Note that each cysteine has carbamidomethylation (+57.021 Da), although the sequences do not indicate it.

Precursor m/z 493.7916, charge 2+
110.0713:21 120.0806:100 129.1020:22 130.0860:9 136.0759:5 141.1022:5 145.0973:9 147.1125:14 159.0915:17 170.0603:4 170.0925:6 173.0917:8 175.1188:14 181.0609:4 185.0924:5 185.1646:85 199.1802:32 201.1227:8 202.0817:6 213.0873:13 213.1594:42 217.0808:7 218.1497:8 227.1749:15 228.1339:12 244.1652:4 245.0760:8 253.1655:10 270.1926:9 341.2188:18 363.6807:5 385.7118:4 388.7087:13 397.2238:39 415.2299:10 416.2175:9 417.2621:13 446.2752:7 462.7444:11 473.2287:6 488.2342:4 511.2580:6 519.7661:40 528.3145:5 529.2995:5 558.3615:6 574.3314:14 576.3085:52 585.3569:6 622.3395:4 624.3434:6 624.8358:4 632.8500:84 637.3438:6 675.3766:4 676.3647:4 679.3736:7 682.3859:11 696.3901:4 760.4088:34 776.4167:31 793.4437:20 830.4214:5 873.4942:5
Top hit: LLWQTAVR
How sure: 90%
Modified residues: none
Precursor mass error: -2.3 ppm
Cleavages seen: 5 of 7
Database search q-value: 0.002
Measured neutral mass: 985.569 Da
Ion assignments:
159.0915,imm W
175.1188,y1
199.1802,a2
227.1749,b2
446.2752,y4
574.3314,y5
760.4088,y6
873.4942,y7

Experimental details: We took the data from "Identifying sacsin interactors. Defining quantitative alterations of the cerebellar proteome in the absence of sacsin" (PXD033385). The study's record names Homo sapiens and Mus musculus. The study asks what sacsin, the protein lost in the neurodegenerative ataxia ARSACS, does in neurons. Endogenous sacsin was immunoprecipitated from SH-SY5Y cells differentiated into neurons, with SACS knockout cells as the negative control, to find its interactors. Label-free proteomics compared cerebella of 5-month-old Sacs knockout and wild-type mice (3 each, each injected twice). Sample conditions: strain: C57BL/6; material: cerebellum; genotype: wild type; extract: whole tissue lysate (8 M urea); method: Orbitrap Exploris 480. Enzymatic digestion was performed using trypsin. Fragmentation method: HCD.